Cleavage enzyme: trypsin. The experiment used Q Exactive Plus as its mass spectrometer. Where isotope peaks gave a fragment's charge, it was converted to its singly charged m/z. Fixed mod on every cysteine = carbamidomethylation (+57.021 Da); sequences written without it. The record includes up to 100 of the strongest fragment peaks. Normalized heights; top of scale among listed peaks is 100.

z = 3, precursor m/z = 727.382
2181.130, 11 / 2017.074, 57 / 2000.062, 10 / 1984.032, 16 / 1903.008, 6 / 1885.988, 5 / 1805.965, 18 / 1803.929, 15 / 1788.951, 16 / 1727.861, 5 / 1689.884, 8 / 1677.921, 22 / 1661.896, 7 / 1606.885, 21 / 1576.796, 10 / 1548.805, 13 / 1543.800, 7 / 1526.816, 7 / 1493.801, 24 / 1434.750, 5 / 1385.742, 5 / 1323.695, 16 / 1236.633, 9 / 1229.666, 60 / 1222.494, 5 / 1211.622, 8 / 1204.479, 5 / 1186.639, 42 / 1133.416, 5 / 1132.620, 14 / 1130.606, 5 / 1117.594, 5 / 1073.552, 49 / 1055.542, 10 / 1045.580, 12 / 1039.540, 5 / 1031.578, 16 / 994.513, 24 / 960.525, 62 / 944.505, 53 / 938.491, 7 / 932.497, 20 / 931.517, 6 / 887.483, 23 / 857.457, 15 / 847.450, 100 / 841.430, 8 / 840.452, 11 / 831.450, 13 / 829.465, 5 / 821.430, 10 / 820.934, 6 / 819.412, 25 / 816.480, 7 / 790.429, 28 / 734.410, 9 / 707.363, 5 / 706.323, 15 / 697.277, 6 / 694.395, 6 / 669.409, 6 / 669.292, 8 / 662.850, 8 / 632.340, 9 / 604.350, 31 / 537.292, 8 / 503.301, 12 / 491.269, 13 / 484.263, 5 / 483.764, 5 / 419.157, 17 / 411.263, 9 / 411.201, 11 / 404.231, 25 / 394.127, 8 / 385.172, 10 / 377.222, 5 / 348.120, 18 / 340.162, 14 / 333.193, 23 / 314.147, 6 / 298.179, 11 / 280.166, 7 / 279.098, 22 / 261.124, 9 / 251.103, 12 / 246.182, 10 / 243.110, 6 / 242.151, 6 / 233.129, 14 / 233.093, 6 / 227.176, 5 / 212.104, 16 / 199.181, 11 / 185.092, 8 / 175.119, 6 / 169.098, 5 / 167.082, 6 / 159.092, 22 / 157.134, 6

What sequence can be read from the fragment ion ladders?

The precursor ion at m/z 727.382 carries charge 3+, so its neutral mass is 2179.124 Da.

In the y series, reading runs from the C-terminus and begins at water plus a proton (19.018):
y2 246.182: +227.164 = a gap, perhaps K + V
y3 377.222: +131.040 = M
y4 491.269: +114.047 = N
y5 604.350: +113.081 = L/I
y6 790.429: +186.079 = W
y7 887.483: +97.054 = P
y8 944.505: +57.022 = G
y9 1073.552: +129.047 = E
y10 1186.639: +113.087 = L/I
y11 1323.695: +137.056 = H
y13 1493.801: +170.106 = a gap, perhaps A + V, or G + L/I
y14 1606.885: +113.084 = L/I
y15 1677.921: +71.036 = A
y16 1805.965: +128.044 = Q
y18 2017.074: +211.109 = a gap, perhaps N + P
The gap from the last y ion to the whole peptide (MH+) is 163.06, which corresponds to Y

From a start of one proton (1.007), the b ions read from the N-terminal end:
b2 261.124: +260.117 = a gap, perhaps L/I + M(+15.99), or P + Y
b? 857.457: +596.333 = a gap, left open
b? 994.513: +137.056 = H
b? 1236.633: +242.120 = a gap, perhaps E + L/I, or K + N, or N + Q
b? 1576.796: +340.163 = a gap, left open
b? 1689.884: +113.088 = L/I
b? 1803.929: +114.045 = N
Spacing between the final b ion and MH+ minus water: 358.19 = a gap, left open

Given the precursor mass, the b ion at 261.124 and the y ion at 2017.074 break bonds that are 97.06 apart: P
Given the precursor mass, the b ion at 261.124 and the y ion at 1805.965 break bonds that are 114.05 apart: N

The steps fix YPNQAL{170.106}HLEGPWLNM{227.164}, where a mass stands for residues that they leave open. Read L as L or I.

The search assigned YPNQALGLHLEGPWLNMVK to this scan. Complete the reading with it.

170.106: GL, 170.106 by calculation
227.164: VK, 227.163 by calculation
Whole peptide: calculated 2179.125 Da, measured 2179.124.

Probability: 0.99
Annotation:
159.092,imm. W
212.104,int(PN)
233.129,a2+
242.151,int(ALG)
243.110,b2-H2O+
246.182,y2+
261.124,b2+
314.147,int(NQA)
340.162,int(PNQ)
377.222,y3+
411.201,int(PNQA)
491.269,y4+
604.350,y5+
790.429,y6+
829.465,a8+
857.457,b8+
887.483,y7+
944.505,y8+
960.525,y17++
994.513,b9+
1055.542,y9-H2O+
1073.552,y9+
1186.639,y10+
1236.633,b11+
1323.695,y11+
1493.801,y13+
1548.805,a14+
1576.796,b14+
1606.885,y14+
1661.896,a15+
1677.921,y15+
1689.884,b15+
1788.951,y16-NH3+
1803.929,b16+
1805.965,y16+
1903.008,y17-NH3+
2000.062,y18-NH3+
2017.074,y18+